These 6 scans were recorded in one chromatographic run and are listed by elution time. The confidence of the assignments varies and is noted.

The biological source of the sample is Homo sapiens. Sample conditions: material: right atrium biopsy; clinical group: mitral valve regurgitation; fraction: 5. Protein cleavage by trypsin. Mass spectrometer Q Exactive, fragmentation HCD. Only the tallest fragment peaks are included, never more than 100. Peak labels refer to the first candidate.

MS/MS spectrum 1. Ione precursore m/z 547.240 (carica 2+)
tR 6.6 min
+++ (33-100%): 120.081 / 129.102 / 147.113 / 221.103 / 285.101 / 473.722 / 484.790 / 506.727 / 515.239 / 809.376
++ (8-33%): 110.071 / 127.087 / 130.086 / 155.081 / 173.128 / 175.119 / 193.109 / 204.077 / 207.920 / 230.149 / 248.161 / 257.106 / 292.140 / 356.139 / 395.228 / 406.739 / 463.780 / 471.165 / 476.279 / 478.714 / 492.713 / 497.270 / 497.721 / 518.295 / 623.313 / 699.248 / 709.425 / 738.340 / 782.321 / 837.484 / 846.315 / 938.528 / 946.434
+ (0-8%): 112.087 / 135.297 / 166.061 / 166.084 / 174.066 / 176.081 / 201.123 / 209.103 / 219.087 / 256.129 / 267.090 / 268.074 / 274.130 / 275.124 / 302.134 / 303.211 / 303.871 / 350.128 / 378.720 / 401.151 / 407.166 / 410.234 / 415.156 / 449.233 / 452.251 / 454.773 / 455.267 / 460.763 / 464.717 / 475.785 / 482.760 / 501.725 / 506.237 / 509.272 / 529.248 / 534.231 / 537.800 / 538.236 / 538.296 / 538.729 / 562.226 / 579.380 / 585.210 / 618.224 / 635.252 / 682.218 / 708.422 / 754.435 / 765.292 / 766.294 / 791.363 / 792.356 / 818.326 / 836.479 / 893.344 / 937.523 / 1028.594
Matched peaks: 110.071: H immonium, 120.081: F immonium, 129.102: y1-H2O, 130.086: y1-NH3, 147.113: y1, 209.103: int HA, 221.103: b2-CH4SO, 230.149: y2-H2O, 248.161: y2, 257.106: a2, 267.090: b2-H2O, 285.101: b2, 292.140: b3-CH4SO, 350.128: b6^2, 356.139: b3, 395.228: y3, 407.166: b4-CH4SO, 415.156: int ADNN, 464.717: y8-H2O^2, 471.165: b4, 473.722: y8^2, 509.272: y4, 515.239: p-CH4SO^2, 538.236: p-H2O^2, 538.729: p-NH3^2, 585.210: b5, 623.313: y5, 635.252: b6-CH4SO, 682.218: b6-NH3, 699.248: b6, 738.340: y6, 782.321: b7-CH4SO, 791.363: y7-H2O, 792.356: y7-NH3, 809.376: y7, 818.326: a7, 846.315: b7, 946.434: y8
Assignment: M(+15.99)HADNNFTK
Chance of being right: 0.99
Other candidates: nothing close
PTMs: oxidation on M1
Calculated monoisotopic mass: 1092.4658 Da
Matched intensity: 58%
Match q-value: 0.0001
Protein: Coiled-coil domain-containing protein 141 (CCDC141, Q6ZP82)
Position in protein: 1349-1357

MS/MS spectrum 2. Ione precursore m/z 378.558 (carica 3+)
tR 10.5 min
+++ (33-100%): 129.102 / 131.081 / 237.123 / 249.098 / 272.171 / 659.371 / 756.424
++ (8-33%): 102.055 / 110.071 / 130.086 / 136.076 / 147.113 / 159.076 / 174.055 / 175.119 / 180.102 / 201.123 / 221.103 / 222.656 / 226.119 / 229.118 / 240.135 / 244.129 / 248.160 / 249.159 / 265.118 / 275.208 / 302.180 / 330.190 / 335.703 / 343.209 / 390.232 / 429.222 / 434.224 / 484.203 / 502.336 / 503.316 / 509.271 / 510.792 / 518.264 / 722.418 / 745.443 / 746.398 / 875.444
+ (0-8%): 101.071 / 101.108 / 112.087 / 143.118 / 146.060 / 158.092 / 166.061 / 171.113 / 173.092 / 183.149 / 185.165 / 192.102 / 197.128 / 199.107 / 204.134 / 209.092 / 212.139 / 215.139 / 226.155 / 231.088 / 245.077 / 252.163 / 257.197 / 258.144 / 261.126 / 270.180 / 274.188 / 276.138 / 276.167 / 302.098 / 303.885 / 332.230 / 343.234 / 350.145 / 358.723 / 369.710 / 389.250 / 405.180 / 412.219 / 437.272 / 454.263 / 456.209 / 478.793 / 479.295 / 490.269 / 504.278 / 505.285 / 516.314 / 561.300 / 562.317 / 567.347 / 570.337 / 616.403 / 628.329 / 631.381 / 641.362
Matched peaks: 101.108: K immonium, 102.055: E immonium, 129.102: y1-H2O, 130.086: y1-NH3, 147.113: y1, 197.128: b2-CH4SO, 252.163: y4^2, 257.197: y2-H2O, 261.126: b2, 275.208: y2, 390.232: y3, 437.272: y7^2, 454.263: b4-CH4SO, 478.793: y8-CH4SO^2, 479.295: y8-CH4SO^2 isotope, 490.269: a4, 503.316: y4, 510.792: y8^2, 518.264: b4, 567.347: b5-CH4SO, 616.403: y5, 745.443: y6
Assignment: LM(+15.99)KEILDKK
Chance of being right: 0.90
Other candidates: nothing close
PTMs: oxidation on M2
Calculated monoisotopic mass: 1132.6526 Da
Matched intensity: 25%
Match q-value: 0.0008
Likely interfering peptide: SAVEDEGLKGK (3+), giving 159.076: b2, 204.134: y2, 258.144: b3, 332.230: y3, 502.336: y5, 631.381: y6, 875.444: y8

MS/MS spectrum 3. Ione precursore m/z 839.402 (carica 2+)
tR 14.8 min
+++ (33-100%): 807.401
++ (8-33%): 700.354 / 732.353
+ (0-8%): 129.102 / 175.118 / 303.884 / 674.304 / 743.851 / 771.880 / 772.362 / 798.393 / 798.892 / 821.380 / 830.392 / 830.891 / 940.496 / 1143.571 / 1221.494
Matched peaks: 175.118: y1, 674.304: b6, 700.354: y13-CH4SO^2, 732.353: y13^2, 807.401: p-CH4SO^2, 830.392: p-H2O^2, 830.891: p-NH3^2, 940.496: y9-CH4SO
Assignment: VDSTRDQAANLM(+15.99)ANR
Chance of being right: 0.60
Other candidates: something else [0.40]

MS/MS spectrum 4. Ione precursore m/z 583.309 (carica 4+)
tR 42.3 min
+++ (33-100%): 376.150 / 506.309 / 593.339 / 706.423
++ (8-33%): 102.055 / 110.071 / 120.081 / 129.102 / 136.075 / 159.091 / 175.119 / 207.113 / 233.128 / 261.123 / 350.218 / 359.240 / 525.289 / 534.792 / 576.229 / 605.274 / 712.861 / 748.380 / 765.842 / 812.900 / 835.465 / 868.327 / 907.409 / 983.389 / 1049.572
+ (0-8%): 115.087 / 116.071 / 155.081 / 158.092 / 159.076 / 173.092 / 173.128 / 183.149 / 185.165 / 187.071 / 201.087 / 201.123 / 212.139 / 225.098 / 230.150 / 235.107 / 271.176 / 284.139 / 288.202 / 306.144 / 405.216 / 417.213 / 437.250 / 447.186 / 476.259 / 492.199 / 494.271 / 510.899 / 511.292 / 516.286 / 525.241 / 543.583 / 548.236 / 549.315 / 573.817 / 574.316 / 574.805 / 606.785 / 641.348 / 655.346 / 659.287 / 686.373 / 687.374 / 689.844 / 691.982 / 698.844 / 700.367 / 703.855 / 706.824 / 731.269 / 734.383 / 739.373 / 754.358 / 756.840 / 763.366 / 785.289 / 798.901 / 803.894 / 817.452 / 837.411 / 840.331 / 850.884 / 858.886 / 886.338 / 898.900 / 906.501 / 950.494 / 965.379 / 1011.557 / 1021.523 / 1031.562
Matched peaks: 102.055: E immonium, 110.071: H immonium, 120.081: F immonium, 136.075: Y immonium, 155.081: int GP, 158.092: y1-NH3, 159.076: int DA-CO, 173.092: int AE-CO, 173.128: int LS-CO, 175.119: y1, 185.165: a2, 187.071: int DA, 201.087: int AE, 201.123: int LS, 207.113: int SF-CO, 225.098: int HS, 233.128: int PY-CO, 235.107: int SF, 261.123: int PY, 271.176: y2-NH3, 288.202: y2, 306.144: int SFA, 350.218: b3, 359.240: y3, 376.150: int PYD, 437.250: b4, 447.186: int PYDA, 476.259: b5-H2O, 494.271: b5, 506.309: y4, 516.286: b11-H2O^2, 525.289: b11^2, 573.817: b12^2, 574.316: b12^2 isotope, 576.229: int PYDAE, 593.339: y5, 655.346: b13^2, 703.855: b14-H2O^2, 706.423: y6, 712.861: b14^2, 734.383: y13^2, 739.373: b15-H2O^2, 748.380: b15^2, 803.894: b16-H2O^2, 812.900: b16^2, 817.452: y7-H2O, 835.465: y7, 906.501: y8, 1021.523: y9, 1031.562: b11-H2O, 1049.572: b11
Assignment: LVHSGPSKGSVPYDAELSFALR
Chance of being right: 0.99
Other candidates: nothing close
PTMs: none
Calculated monoisotopic mass: 2329.2066 Da
Matched intensity: 69%
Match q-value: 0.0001
Protein: Alpha-1-syntrophin (SNTA1, Q13424)
Position in protein: 348-369

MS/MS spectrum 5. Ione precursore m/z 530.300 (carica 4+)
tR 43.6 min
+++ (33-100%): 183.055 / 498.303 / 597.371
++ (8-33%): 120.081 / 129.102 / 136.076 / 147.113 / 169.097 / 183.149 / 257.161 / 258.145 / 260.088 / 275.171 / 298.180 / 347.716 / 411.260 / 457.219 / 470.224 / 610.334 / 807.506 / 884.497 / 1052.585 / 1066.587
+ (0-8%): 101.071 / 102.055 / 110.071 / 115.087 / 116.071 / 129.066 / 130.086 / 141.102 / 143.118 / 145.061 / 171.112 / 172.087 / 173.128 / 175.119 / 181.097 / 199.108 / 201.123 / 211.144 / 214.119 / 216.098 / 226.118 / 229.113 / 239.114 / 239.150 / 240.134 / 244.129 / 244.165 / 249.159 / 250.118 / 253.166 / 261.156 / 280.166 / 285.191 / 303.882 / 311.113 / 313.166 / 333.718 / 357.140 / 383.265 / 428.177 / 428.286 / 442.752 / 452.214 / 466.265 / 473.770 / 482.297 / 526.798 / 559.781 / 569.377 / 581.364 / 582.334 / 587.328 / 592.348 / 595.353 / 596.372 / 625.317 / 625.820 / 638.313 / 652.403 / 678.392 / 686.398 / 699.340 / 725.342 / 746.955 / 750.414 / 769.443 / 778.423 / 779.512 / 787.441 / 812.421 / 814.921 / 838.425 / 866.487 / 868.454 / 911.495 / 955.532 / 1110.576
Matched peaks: nothing assigned
Assignment: not identified

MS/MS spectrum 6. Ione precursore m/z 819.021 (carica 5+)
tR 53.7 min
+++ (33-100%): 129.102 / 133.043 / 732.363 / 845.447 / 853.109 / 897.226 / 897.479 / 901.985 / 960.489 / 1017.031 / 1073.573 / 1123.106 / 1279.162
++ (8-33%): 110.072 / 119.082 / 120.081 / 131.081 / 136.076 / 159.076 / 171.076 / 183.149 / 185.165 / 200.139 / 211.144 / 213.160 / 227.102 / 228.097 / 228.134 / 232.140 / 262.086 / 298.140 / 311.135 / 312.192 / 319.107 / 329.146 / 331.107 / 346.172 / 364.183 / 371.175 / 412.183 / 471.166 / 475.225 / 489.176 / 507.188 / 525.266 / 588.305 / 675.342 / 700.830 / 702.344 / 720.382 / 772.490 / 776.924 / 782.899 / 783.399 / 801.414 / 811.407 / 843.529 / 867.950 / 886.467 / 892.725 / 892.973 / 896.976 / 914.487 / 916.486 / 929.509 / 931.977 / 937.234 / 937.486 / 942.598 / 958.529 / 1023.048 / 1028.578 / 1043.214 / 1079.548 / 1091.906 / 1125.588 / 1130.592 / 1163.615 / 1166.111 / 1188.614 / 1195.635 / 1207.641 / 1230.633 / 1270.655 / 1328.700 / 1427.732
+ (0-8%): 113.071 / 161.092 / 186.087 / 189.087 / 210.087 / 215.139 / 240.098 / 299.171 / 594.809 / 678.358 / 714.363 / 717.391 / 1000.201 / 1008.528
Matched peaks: 110.072: H immonium, 120.081: F immonium, 131.081: a2, 133.043: C(cam) immonium, 136.076: Y immonium, 159.076: b2, 161.092: int ST-CO, 171.076: int ST-H2O, 183.149: int PL-CO, 186.087: int AN, 189.087: int ST, 200.139: int NI-CO, 211.144: int PL, 215.139: int LT, 227.102: int PE, 228.097: b3-H2O, 228.134: int NI, 232.140: y2, 262.086: int TC(+57.02), 298.140: int PEA, 299.171: int ANI, 312.192: int PLT, 329.146: b4-H2O, 371.175: int C(+57.02)PL, 412.183: int PEAN, 475.225: y4, 489.176: b5-H2O, 507.188: b5, 525.266: int PEANI, 588.305: y5, 675.342: y6, 678.358: y19^3, 702.344: int PLTFEN, 714.363: y13^2, 732.363: y7, 782.899: y14^2, 783.399: y14^2 isotope, 811.407: y15^2, 845.447: y8, 853.109: y24^3, 867.950: y16^2, 916.486: y9, 931.977: y17^2, 960.489: y18^2, 1008.528: y19-NH3^2, 1017.031: y19^2, 1073.573: y20^2, 1079.548: y10, 1091.906: y30^3, 1125.588: y31^3, 1130.592: y21^2, 1166.111: y22^2, 1195.635: y33^3, 1207.641: y11, 1230.633: y23^2, 1270.655: y24-NH3^2, 1279.162: y24^2, 1328.700: y25^2, 1427.732: y13
Assignment: ASSTC(+57.02)PLTFENVKVPEANILGQIGHGYKYAIGSLNEGR
Chance of being right: 0.99
Other candidates: nothing close
PTMs: carbamidomethylation on C5
Calculated monoisotopic mass: 4090.0582 Da
Matched intensity: 62%
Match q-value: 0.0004
Protein: Short/branched chain specific acyl-CoA dehydrogenase, mitochondrial (ACADSB, P45954)
Position in protein: 257-294